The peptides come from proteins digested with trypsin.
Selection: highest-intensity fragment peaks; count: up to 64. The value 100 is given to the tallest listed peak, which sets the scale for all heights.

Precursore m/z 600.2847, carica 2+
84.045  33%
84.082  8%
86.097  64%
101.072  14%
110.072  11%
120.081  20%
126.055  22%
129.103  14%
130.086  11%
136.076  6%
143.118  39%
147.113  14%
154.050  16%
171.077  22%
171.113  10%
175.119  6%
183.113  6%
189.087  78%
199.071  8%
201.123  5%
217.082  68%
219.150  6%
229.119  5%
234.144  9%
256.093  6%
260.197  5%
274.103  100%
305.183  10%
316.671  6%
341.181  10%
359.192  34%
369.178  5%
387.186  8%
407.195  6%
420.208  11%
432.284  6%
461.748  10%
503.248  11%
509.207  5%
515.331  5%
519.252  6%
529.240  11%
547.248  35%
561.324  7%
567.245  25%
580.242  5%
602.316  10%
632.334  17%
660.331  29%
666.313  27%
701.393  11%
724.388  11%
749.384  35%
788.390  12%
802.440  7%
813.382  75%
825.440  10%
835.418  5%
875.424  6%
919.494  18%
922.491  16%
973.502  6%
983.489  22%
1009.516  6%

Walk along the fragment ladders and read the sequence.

From precursor m/z 600.2847 and charge 2+, the neutral mass comes to 1198.555 Da.

y ladder from the C-terminus, baseline water + proton = 19.018:
y1 147.113: +128.095 = K
y2 234.144: +87.031 = S
y3 305.183: +71.039 = A
y4 420.208: +115.025 = D
y5 567.245: +147.037 = M(+15.99)
y6 666.313: +99.068 = V
y7 813.382: +147.069 = F
y9 983.489: +170.107 = a gap, perhaps A + V, or G + L/I
From the last y ion up to MH+: 216.07 = a gap, perhaps D + T, or E + S

The b-ion series, read from the N-terminus, with a start of 1.007 (one proton):
b2 217.082: +216.075 = a gap, perhaps D + T, or E + S
b3 274.103: +57.021 = G
b4 387.186: +113.083 = L/I

Result: [216.075 Da]GLFVM(ox)DASK, incomplete where a mass is shown. L stands for leucine or isoleucine, which have the same mass.

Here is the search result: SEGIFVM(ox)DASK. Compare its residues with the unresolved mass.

Gap 216.075 -> SE (216.075)
Whole peptide: calculated 1198.554 Da, measured 1198.555.

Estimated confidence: 99%
Annotation: 84.045 Imm-E-H2O, 84.082 Imm-K-NH3, 86.097 Imm-L/I, 120.081 Imm-F, 129.103 y1-H2O+, 130.086 y1-NH3+, 143.118 internal-GI-CO, 147.113 y1+, 171.113 internal-GI, 189.087 a2+, 199.071 b2-H2O+, 217.082 b2+, 234.144 y2+, 256.093 b3-H2O+, 274.103 b3+, 305.183 y3+, 359.192 a4+, 369.178 b4-H2O+, 387.186 b4+, 407.195 y7++, 420.208 y4+, 503.248 y5-CH4SO+, 509.207 internal-FVM(ox)D, 567.245 y5+, 602.316 y6-CH4SO+, 666.313 y6+, 749.384 y7-CH4SO+, 813.382 y7+, 919.494 y9-CH4SO+, 983.489 y9+
Further peaks fit a co-eluting peptide: TRDSSIQSPTYETALK (3+, m/z 599.64): 260.197 y2+, 432.284 y4+, 547.248 b5+, 561.324 y5+, 660.331 b6+, 724.388 y6+, 788.390 b7+, 825.440 y7+, 875.424 b8+, 922.491 y8+, 1009.516 y9+